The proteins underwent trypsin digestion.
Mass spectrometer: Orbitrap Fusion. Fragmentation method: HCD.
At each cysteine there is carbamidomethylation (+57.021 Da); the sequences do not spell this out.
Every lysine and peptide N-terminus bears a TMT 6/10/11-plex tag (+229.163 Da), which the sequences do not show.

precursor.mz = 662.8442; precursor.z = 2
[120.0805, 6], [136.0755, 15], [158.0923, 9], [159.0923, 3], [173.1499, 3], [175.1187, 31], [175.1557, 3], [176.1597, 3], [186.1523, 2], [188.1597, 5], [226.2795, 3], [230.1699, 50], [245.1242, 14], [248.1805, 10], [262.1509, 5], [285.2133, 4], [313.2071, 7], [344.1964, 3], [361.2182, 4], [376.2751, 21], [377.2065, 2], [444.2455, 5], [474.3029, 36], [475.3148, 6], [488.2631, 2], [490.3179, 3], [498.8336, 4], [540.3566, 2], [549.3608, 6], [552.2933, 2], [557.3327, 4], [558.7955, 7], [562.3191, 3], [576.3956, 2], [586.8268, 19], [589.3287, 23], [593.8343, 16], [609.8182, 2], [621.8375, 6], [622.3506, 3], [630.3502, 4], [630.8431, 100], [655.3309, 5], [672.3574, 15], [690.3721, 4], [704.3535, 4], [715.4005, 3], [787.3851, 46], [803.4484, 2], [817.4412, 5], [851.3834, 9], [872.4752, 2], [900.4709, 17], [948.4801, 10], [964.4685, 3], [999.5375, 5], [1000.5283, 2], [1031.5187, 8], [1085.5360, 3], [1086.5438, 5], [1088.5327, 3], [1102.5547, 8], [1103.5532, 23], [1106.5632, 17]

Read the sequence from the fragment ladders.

The neutral mass of the precursor (m/z 662.8442, 2+) is 1323.674 Da.

Start at 19.018 (water plus a proton) and follow the y series from the C-terminus:
y1 175.1187: +156.1009 = R
y2 262.1509: +87.0322 = S
y3 361.2182: +99.0673 = V
y4 474.3029: +113.0847 = L/I
y5 589.3287: +115.0258 = D
y6 704.3535: +115.0248 = D
y7 817.4412: +113.0877 = L/I
y8 948.4801: +131.0389 = M
From the final y ion to the whole peptide (MH+): 376.20 = M(+15.99) with the terminal +229.16

The b-ion series, read from the N-terminus, with a start of 1.007 (one proton):
b1 377.2065: +376.1992 = M(+15.99) with the terminal +229.16
b? 851.3834: +474.1769 = a gap of unknown composition
b? 964.4685: +113.0851 = L/I
Subtract the last b ion from the whole peptide (MH+, less water): 342.20 = a gap of unknown composition

matched_peptide = M[Oxidation]MLDDIVSR; calculated_mass = 1323.673 Da. The steps do not tell L from I, so the letters chosen there are not shown by the ladders.

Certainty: very high
Peak annotations: {"p-CH4SO++": 630.8431, "tag ion": 230.1699, "b5-CH4SO": 787.3851, "y4": 474.3029, "y1": 175.1187, "y5": 589.3287, "b6-CH4SO": 900.4709, "b4-CH4SO": 672.3574, "y2-NH3": 245.1242, "y8": 948.4801, "b5": 851.3834, "y1-NH3": 158.0923, "y7": 817.4412, "b7-CH4SO": 999.5375, "b2-CH4SO": 444.2455, "y2": 262.1509, "y6": 704.3535, "y3": 361.2182, "b3-CH4SO": 557.3327, "y3-NH3": 344.1964, "b6": 964.4685, "b1": 377.2065}